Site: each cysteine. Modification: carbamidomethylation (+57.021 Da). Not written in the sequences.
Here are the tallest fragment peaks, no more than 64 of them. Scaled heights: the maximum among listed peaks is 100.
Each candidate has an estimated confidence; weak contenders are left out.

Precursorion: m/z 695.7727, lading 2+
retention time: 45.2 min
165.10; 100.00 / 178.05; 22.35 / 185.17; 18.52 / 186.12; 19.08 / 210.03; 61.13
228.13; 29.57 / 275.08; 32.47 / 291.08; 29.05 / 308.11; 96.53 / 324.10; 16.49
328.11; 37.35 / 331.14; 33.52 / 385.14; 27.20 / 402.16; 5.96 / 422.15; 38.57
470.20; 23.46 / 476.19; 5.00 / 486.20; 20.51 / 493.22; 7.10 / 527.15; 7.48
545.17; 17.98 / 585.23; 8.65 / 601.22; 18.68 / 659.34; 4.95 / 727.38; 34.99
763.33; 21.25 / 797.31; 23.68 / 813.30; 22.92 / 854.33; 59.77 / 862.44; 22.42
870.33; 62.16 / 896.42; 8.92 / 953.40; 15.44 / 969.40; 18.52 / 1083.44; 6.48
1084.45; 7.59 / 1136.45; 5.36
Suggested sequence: FCNVGP[+15.9949]DDCYK
Assignment confidence: 0.65
Precursor neutral mass: 1389.531 Da
Fragment ions:
470.20 → y3 +CYK
585.23 → y4 +D
813.30 → y6 +P[+15.9949]D
870.33 → y7 +G
969.40 → y8 +V
1083.44 → y9 +N
308.11 → b2 +FC
422.15 → b3 +N
476.19 → y8-18^2+
1084.45 → y9 iso1

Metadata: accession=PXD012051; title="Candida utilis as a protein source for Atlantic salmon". Species: Salmo salar. The sample: material: blood plasma. Digestion: trypsin. MS/MS acquired on Q Exactive.